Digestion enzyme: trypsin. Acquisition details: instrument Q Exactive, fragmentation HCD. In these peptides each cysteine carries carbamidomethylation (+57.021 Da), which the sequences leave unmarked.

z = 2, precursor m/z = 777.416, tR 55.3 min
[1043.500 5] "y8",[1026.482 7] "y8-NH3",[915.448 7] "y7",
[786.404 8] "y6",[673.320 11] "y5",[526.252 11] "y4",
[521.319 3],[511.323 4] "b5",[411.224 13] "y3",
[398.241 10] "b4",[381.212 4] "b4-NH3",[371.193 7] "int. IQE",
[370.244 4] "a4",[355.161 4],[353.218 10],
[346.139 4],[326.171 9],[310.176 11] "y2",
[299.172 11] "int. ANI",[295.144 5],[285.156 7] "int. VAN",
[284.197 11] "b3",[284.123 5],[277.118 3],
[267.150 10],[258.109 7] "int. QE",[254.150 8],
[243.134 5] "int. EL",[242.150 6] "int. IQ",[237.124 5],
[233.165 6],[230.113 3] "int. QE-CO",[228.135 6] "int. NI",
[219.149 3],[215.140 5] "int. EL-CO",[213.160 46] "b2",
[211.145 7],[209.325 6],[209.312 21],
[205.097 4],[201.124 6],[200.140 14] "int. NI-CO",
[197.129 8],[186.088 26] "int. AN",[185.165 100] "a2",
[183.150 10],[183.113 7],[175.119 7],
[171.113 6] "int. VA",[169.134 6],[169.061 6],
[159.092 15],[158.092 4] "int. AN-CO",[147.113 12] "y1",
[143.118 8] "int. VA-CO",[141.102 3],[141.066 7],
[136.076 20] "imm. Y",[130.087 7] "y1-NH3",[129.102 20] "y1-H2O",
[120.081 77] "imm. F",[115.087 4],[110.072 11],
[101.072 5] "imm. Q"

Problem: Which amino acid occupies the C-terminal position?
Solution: Lysine (K)

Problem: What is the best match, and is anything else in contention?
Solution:
#1 LVANIQELFDTYK (prob. 99%)